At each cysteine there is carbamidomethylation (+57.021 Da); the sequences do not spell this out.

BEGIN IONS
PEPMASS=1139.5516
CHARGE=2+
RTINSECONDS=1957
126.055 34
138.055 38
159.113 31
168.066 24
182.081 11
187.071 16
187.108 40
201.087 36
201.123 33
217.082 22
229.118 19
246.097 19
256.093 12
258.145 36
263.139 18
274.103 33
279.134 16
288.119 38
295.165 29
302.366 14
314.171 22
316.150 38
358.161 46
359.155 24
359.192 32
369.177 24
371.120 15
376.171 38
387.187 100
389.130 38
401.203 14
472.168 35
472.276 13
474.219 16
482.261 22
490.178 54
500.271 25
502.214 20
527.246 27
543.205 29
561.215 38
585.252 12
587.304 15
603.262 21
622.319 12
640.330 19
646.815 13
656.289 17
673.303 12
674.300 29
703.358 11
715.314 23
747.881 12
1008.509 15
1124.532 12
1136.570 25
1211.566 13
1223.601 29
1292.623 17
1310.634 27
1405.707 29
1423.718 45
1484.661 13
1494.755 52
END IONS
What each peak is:
| m/z | ion |
|---|---|
| 159.113 | a2 |
| 182.081 | y1 |
| 187.108 | b2 |
| 256.093 | internal DAS-H2O |
| 258.145 | b3 |
| 274.103 | internal DAS |
| 288.119 | internal ATD |
| 295.165 | y2 |
| 314.171 | internal AEI |
| 316.150 | internal SDI |
| 359.155 | internal ATDA |
| 359.192 | a4 |
| 369.177 | b4-H2O |
| 387.187 | b4 |
| 389.130 | internal DASD |
| 401.203 | internal AEIS |
| 472.276 | a5 |
| 482.261 | b5-H2O |
| 500.271 | b5 |
| 587.304 | b6 |
| 640.330 | b7-H2O |
| 646.815 | b13-H2O^2 |
| 703.358 | b14-H2O^2 |
| 747.881 | b15^2 |
| 1008.509 | b10 |
| 1136.570 | b11 |
| 1223.601 | b12 |
| 1292.623 | b13-H2O |
| 1310.634 | b13 |
| 1405.707 | b14-H2O |
| 1423.718 | b14 |
| 1494.755 | b15 |
Best candidate: SVAEISAVNHQSSLATDASDIY
Assignment confidence: confident
Other possibilities: none
Chemical formula: C96H152N26O38 | Monoisotopic mass: 2277.0761 Da | Error: +5.5 ppm | Matched intensity: 54% | Neutral mass: 2277.089 Da | Stretches of unproven order: S1-V2, A7-H10, T16-D20

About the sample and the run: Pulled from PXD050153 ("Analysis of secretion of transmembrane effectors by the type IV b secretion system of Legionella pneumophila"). The material is from Legionella pneumophila. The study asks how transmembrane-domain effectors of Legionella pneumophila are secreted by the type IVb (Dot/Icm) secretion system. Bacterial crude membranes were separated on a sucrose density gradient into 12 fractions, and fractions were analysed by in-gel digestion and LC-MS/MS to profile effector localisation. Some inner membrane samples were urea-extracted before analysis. The proteins had been digested by trypsin. Instrument = Q Exactive; fragmentation = HCD.